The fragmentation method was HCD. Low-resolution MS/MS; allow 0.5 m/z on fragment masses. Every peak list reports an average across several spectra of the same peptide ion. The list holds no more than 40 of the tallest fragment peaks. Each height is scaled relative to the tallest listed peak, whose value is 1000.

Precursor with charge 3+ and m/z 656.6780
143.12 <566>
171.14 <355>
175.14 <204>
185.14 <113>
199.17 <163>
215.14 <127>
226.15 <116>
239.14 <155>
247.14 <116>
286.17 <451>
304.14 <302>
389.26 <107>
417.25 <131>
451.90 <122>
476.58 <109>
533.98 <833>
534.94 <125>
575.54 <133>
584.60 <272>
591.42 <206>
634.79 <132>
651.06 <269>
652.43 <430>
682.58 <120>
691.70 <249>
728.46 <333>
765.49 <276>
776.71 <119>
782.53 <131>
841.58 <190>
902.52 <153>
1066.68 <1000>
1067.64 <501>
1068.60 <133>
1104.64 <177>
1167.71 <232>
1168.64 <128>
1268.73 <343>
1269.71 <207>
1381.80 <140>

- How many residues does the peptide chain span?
  17 residues.

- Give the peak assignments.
  y1 +R (175.14), y4 +WMV (591.42), y5 +H (728.46), y6 +L (841.58), y8 +PQ (1066.68), y8^2 (533.98), y9 +T (1167.71), y9^2 (584.60), y10 +T (1268.73), y10^2 (634.79), y11 +L (1381.80), y11^2 (691.70), y13^2 +GI (776.71), b2 +AV (171.14), b3 +D (286.17), b4 +M (417.25), b9 (902.52), b9^2 (451.90), b14^2 (782.53), y9-H2O^2 (575.54), a2 (143.12), a4 (389.26), y11-H2O^2 or b7-H2O (682.58), p-H2O^3 (651.06), y8 13C (1067.64), y9 13C (1168.64), y10 13C (1269.71)

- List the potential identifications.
  1) AVDMGILTTPQLHWMVR 99%

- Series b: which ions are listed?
  b2, b3, b4, b9 and b14.

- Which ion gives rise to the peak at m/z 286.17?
  You are looking at b3 at m/z 286.17, which corresponds to the first 3 residues (AVD), charge 1+.